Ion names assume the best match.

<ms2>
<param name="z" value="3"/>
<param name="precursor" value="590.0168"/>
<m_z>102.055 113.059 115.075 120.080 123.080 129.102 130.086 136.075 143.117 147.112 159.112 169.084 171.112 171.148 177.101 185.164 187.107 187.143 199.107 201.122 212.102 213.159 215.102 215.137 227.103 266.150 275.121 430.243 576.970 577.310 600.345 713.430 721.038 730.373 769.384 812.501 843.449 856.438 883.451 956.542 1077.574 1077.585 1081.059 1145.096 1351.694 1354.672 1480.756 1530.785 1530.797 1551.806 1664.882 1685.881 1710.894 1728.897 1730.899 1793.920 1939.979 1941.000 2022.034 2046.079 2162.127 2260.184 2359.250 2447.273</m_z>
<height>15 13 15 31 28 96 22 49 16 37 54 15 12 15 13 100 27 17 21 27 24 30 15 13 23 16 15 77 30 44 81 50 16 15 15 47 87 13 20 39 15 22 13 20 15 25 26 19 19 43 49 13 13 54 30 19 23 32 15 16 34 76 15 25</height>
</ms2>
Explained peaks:
| m/z | ion |
|---|---|
| 129.102 | y1-H2O |
| 130.086 | y1-NH3 |
| 143.117 | a2 |
| 147.112 | y1 |
| 171.112 | b2 |
| 430.243 | y3 |
| 600.345 | y5 |
| 713.430 | y6 |
| 730.373 | b7 |
| 812.501 | y7 |
| 843.449 | b8 |
| 956.542 | b9 |
Top hit: AVQKTSDLIVLGLPWK - 99%
Mods: none; Mass error: -0.5 ppm; Intensity explained: 30%; Neutral mass: 1767.029 Da

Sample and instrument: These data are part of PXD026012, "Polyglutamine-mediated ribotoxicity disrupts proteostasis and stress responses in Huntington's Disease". Species listed for the study: Homo sapiens and Mus musculus. Recorded for this sample: method: HCD, Orbitrap MS/MS peak list (MaxQuant). Enzyme: trypsin. These are deconvoluted peaks, so an ion of higher charge, the precursor included, can appear at its 1+ m/z.